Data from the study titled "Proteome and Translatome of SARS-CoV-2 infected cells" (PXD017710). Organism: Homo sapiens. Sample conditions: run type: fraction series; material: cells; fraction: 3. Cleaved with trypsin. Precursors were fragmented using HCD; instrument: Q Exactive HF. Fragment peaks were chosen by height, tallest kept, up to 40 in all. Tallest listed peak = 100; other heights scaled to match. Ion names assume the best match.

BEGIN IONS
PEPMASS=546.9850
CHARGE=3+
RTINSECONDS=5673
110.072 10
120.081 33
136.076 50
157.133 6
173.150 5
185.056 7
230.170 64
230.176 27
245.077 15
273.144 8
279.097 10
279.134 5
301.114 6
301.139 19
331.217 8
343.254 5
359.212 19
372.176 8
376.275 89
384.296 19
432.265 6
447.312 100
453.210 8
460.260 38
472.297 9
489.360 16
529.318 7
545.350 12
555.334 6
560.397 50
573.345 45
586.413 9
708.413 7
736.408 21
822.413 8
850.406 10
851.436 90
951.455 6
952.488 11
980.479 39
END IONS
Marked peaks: 376.275 [y1 +K[+229.1629]], 447.312 [y2 +A], 560.397 [y3 +L], 359.212 [b1 +[+229.1629]-E], 460.260 [b2 +T], 573.345 [b3 +L], 736.408 [b4 +Y], 851.436 [b5 +D], 980.479 [b6 +E], 555.334 [b3-H2O], 331.217 [a1], 432.265 [a2], 545.350 [a3], 708.413 [a4], 952.488 [a6], 245.077 [internal DE], 279.097 [internal YD], 136.076 [imm(Y)], 230.170 [intact tag]
Best hit: [+229.1629]-ETLYDEVLAK[+229.1629]
Estimated confidence: almost certain, 99%
Could also be: none
Chemical formula: C69[13C]8H125N13[15N]2O23; Backbone bonds with an ion: 9 of 9; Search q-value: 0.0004; Order taken from the database: none